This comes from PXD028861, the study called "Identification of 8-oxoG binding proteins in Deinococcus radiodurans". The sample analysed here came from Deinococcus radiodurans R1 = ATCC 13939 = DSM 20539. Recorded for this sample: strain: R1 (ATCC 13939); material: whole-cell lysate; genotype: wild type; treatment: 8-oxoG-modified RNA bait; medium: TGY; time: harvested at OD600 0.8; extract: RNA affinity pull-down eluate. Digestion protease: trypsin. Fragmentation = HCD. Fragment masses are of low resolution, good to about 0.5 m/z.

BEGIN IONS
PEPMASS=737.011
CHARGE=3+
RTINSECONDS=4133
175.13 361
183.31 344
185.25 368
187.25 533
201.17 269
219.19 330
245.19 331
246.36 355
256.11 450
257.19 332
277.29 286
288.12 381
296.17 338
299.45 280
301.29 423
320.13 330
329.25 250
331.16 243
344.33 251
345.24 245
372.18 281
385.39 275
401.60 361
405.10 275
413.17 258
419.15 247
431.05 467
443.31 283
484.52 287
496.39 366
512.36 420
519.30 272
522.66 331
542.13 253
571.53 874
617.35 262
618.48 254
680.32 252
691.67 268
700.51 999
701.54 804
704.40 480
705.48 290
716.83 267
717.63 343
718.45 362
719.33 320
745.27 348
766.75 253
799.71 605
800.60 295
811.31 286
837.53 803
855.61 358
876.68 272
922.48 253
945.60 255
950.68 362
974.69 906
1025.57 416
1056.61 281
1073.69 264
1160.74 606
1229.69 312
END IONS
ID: FEM(+15.99)GDAAVLVSVNDGPNNTSR (confidence 99%)
Modifications: oxidation on M3; Elemental formula: C91H145N27O35S; Organism: Deinococcus radiodurans
Peak labels: 175.13 y1, 277.29 b2, 431.05 y8(2+), 837.53 b8, 950.68 b9, 974.69 y9 or b19(2+), 1056.61 y10-17, 1073.69 y10, 1160.74 y11